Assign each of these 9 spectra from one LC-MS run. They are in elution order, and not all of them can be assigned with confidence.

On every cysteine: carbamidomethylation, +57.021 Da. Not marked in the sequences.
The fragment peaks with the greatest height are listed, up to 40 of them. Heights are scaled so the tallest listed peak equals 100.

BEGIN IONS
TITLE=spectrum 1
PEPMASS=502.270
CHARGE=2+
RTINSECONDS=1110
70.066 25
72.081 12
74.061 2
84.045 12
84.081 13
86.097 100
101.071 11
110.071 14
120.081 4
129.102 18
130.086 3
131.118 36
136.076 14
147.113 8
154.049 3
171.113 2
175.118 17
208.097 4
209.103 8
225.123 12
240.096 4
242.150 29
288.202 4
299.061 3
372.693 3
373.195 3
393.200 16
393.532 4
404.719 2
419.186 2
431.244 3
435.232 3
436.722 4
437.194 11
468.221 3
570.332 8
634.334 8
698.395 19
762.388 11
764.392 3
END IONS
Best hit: LQQAQM(+15.99)LR, highly likely
Modified residues: oxidation on M6
Matched intensity: 51%
Bonds covered: 5 of 7
Species: Homo sapiens
Peak identities: Q-NH3 immonium (84.045); L/I immonium (86.097); Q immonium (101.071); y1 (175.118); b2-NH3 (225.123); b2 (242.150); y2 (288.202); y3 (435.232); y5-CH4SO (570.332); y5 (634.334); y6-CH4SO (698.395); y6 (762.388)

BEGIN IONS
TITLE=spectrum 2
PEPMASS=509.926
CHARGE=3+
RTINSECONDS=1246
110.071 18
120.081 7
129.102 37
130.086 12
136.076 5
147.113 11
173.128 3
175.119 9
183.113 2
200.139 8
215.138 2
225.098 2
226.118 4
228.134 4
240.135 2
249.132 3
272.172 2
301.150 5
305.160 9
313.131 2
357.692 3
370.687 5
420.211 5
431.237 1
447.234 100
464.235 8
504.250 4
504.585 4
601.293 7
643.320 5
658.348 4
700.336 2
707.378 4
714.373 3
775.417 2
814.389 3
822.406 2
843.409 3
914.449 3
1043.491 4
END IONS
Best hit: KNLEEAELHSTEK, almost certain
Modified residues: none
Matched intensity: 43%
Bonds covered: 9 of 12
Species: Homo sapiens
Peak identities: H immonium (110.071); y1-H2O (129.102); y1-NH3 (130.086); y1 (147.113); b2-NH3 (226.118); y5 2+ (301.150); y6 2+ (357.692); y4 (464.235); parent-NH3 3+ (504.250); parent-NH3 3+ M+1 (504.585); y5 (601.293); y11 2+ (643.320); y12 2+ (700.336); y6 (714.373); b7 (814.389); y7 (843.409); y8 (914.449); y9 (1043.491)

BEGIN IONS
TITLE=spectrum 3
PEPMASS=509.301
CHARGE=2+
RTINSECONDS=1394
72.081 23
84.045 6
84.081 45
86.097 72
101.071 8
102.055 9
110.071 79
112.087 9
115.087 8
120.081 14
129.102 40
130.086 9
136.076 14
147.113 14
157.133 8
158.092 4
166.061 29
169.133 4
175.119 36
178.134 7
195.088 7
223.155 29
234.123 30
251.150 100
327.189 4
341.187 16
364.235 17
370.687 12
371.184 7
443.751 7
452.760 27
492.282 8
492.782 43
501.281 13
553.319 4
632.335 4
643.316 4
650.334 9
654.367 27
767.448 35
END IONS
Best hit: LHLTQHLR, highly likely
Modified residues: none
Matched intensity: 55%
Bonds covered: 5 of 7
Peak identities: Q-NH3 immonium (84.045); L/I immonium (86.097); Q immonium (101.071); H immonium (110.071); R-NH3 immonium (112.087); y1-NH3 (158.092); y1 (175.119); a2 (223.155); b2 (251.150); b3 (364.235); y7-H2O 2+ (443.751); y7 2+ (452.760); y4 (553.319); y5 (654.367); y6 (767.448)

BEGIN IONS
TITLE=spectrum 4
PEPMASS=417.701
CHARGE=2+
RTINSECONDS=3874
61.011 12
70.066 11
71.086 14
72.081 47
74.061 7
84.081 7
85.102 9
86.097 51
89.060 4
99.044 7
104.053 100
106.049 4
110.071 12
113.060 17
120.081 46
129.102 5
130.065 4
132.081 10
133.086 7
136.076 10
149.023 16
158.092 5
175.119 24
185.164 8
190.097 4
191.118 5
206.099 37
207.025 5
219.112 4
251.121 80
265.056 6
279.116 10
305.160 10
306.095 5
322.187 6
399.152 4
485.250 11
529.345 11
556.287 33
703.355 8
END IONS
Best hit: MFAYFR, almost certain
Modified residues: none
Matched intensity: 52%
Bonds covered: 5 of 5
Peak identities: M immonium (104.053); F immonium (120.081); Y immonium (136.076); y1-NH3 (158.092); y1 (175.119); FA-CO internal (191.118); FA internal (219.112); a2 (251.121); b2 (279.116); y2-NH3 (305.160); y2 (322.187); y3 (485.250); y4 (556.287); y5 (703.355)

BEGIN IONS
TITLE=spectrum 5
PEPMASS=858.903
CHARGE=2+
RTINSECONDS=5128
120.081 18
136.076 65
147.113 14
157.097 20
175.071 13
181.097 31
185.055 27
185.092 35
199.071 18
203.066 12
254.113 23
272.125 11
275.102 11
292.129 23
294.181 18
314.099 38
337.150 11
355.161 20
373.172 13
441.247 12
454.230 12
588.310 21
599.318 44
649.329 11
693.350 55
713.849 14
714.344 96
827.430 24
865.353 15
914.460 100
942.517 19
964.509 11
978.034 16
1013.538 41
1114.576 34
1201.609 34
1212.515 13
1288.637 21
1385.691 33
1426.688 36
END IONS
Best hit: DSEPSSTVSLN(+0.98)GTFFK, almost certain
Modified residues: deamidation on N11
Matched intensity: 64%
Bonds covered: 12 of 15
Species: Homo sapiens
Peak identities: F immonium (120.081); y1 (147.113); PS-CO internal (157.097); a2 (175.071); b2-H2O (185.055); PS internal (185.092); b2 (203.066); PSS-H2O internal (254.113); PSS internal (272.125); y2 (294.181); b3-H2O (314.099); PSST internal (373.172); y3 (441.247); y5 (599.318); y13 2+ (693.350); y6 (714.344); y7 (827.430); y8 (914.460); y10 (1114.576); y11 (1201.609); y12 (1288.637); y13 (1385.691)

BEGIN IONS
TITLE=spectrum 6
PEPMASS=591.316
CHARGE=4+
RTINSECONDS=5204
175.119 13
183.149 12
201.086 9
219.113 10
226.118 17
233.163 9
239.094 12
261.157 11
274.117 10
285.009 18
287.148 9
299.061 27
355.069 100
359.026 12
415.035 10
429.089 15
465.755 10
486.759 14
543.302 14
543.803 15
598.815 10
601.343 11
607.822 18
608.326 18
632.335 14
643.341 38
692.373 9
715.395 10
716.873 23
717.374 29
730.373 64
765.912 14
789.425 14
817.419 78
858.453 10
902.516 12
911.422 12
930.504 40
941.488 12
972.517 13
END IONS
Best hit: FRPLSSELFAELNKPQESAAK, highly likely
Modified residues: none
Matched intensity: 60%
Bonds covered: 8 of 20
Species: Homo sapiens
Peak identities: AE internal (201.086); FA internal (219.113); PQ internal (226.118); LF-CO internal (233.163); LF internal (261.157); b2-NH3 (287.148); b8 2+ (465.755); y9 2+ (486.759); y10 2+ (543.302); y10 2+ M+1 (543.803); y11-H2O 2+ (598.815); b5 (601.343); y11 2+ (607.822); y11 2+ M+1 (608.326); y12 2+ (643.341); y13 2+ (716.873); y13 2+ M+1 (717.374); y7 (730.373); a7 (789.425); b7 (817.419); b8 (930.504); y9 (972.517)

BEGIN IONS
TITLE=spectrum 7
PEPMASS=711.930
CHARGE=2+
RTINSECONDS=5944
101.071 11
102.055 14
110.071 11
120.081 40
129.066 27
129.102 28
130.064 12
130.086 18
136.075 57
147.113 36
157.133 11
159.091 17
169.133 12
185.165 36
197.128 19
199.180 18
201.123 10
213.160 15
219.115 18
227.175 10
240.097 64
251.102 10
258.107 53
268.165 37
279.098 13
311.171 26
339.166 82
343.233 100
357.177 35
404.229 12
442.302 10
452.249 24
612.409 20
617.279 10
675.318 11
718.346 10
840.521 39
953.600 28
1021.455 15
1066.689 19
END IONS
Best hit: EQVLIEVGLVPVK, almost certain
Modified residues: none
Matched intensity: 67%
Bonds covered: 8 of 12
Species: Homo sapiens
Peak identities: Q immonium (101.071); a1 (102.055); y1-H2O (129.102); y1-NH3 (130.086); y1 (147.113); VP-CO internal (169.133); VL-CO internal (185.165); VP internal (197.128); LI-CO internal (199.180); VL internal (213.160); LI internal (227.175); b2-H2O (240.097); b2 (258.107); b3-H2O (339.166); y3 (343.233); b3 (357.177); y4 (442.302); b4-H2O (452.249); y6 (612.409); y8 (840.521); y9 (953.600); y10 (1066.689)

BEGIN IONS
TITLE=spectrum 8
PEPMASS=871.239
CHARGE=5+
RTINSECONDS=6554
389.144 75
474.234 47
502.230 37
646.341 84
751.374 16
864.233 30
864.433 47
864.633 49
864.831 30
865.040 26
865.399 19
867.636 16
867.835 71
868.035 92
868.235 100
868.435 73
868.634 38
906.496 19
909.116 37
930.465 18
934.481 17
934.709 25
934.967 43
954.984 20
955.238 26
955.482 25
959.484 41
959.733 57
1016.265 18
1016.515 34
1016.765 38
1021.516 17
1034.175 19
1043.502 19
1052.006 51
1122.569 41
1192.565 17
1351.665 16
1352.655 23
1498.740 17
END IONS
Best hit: QYNIVGLHTNIDFLLNLSGHPEFEAGNVHTDFIPQHHK, about even
Peak identities: b3-NH3 (389.144); b4-NH3 (502.230); y5 (646.341); parent-H2O 5+ (867.636); parent-NH3 5+ (867.835); parent-NH3 5+ M+1 (868.035); parent-NH3 5+ M+2 (868.235); parent-NH3 5+ M+3 (868.435); y7 (906.496); y8 (1021.516); y18-NH3 2+ (1043.502); y18 2+ (1052.006); y9 (1122.569); y21 2+ (1192.565); b12-NH3 (1351.665); b13-NH3 (1498.740)

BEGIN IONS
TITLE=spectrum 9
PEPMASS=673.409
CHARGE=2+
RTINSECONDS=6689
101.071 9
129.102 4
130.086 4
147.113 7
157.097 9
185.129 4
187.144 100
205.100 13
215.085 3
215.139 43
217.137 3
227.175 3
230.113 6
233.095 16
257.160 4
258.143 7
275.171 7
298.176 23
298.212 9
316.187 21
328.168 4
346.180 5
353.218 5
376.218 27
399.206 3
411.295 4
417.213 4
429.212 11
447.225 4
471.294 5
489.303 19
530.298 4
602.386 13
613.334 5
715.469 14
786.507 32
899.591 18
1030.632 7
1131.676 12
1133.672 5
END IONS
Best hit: TLTMIALILTQK, almost certain
Modified residues: none
Matched intensity: 94%
Bonds covered: 10 of 11
Species: Homo sapiens
Peak identities: Q immonium (101.071); y1-H2O (129.102); y1-NH3 (130.086); y1 (147.113); IA internal (185.129); a2 (187.144); TM-CO internal (205.100); TM-H2O internal (215.085); b2 (215.139); LI internal (227.175); TQ internal (230.113); TM internal (233.095); y2-H2O (257.160); y2-NH3 (258.143); y2 (275.171); b3-H2O (298.176); IAL internal (298.212); b3 (316.187); LTM-H2O internal (328.168); LTM internal (346.180); y3 (376.218); IALI internal (411.295); TMIA internal (417.213); b4-H2O (429.212); b4 (447.225); y4-H2O (471.294); y4 (489.303); y5 (602.386); b6-H2O (613.334); y6 (715.469); y7 (786.507); y8 (899.591); y9 (1030.632); y10 (1131.676)

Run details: This sample is of Homo sapiens origin. The sample: strain: SNU175. Digestion enzyme: trypsin. The data were collected using HCD fragmentation.